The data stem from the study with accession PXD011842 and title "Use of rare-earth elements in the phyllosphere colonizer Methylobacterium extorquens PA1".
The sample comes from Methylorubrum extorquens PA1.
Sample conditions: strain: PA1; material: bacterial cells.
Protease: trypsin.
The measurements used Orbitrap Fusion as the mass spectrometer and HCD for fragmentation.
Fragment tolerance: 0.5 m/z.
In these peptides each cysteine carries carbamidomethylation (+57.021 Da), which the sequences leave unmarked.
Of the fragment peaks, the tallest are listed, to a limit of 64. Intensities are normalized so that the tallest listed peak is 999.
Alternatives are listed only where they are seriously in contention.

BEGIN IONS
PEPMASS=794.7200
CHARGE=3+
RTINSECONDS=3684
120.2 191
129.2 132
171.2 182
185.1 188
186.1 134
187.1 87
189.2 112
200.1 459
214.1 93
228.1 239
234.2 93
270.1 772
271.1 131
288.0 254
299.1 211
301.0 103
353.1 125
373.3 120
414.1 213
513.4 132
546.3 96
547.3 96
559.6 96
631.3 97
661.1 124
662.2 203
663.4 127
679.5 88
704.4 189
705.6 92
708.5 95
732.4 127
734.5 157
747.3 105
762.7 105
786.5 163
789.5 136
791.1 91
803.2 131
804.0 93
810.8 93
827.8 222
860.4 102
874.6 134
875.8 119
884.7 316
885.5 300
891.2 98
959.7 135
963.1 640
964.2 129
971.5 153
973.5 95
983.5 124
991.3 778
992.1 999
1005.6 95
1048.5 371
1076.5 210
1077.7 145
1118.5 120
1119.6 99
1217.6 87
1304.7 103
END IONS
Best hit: STVIGGVN[+0.9840]ADYSVLTDKDEAGNR
Confidence in the match: 0.85
Modifications: deamidation on N8 | Calculated monoisotopic mass: 2381.1347 Da | Backbone bonds with an ion: 14 of 22
Peak identities: b2 = 189.2 | b3-H2O = 270.1 | b3 = 288.0 | a4 = 373.3 | y5 = 546.3 | y13 2+ = 734.5 | y7 = 789.5 | y15 2+ = 827.8 | y16 2+ = 884.7 | y18 2+ = 963.1 | b19 2+ = 983.5 | y19 2+ = 991.3 | y9 = 1005.6 | y20 2+ = 1048.5 | y10 = 1118.5 | y10 isotope = 1119.6 | y11 = 1217.6 | y12 = 1304.7